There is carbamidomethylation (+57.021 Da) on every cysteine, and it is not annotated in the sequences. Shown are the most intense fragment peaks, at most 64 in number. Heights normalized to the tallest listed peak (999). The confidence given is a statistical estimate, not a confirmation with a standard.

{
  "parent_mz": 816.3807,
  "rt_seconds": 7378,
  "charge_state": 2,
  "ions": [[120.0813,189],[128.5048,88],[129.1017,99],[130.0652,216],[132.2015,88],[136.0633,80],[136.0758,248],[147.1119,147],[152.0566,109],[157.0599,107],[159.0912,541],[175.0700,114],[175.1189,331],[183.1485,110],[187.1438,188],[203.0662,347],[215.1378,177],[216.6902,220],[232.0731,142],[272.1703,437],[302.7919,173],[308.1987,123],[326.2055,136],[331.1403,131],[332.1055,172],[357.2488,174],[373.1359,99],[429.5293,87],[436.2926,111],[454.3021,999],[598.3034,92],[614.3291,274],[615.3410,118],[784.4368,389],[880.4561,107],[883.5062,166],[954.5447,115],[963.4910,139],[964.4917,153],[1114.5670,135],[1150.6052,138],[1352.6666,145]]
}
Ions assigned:
129.1017,y1-18
147.1119,y1
159.0912,Imm-W
175.0700,a2
203.0662,b2
232.0731,CA internal
308.1987,PPI internal
331.1403,CAV internal
332.1055,b3
357.2488,y3
436.2926,y4-18
454.3021,y4
614.3291,y5
784.4368,y7
883.5062,y8
954.5447,y9
1114.5670,y10
Putative peptide: SDEWCAVGICPPIK [0.99]
Modifications: only the fixed ones | Formula: C71H110N18O22S2 | Calculated monoisotopic mass: 1630.7483 Da | Mass error: -0.9 ppm | Explained intensity: 51% | Bonds covered: 10 of 13 | Taxon: Proteus mirabilis | Residues whose order the peaks leave open: S1-D2, G8-I9, P12-I13

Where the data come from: Species listed for the study: Candida albicans and Proteus mirabilis HI4320. Recorded for this sample: strain: HI4320; medium: KBM cell culture medium; treatment: none (unconditioned medium); time: 5 h. Digestion: trypsin. What were the spectra measured on? Q Exactive HF.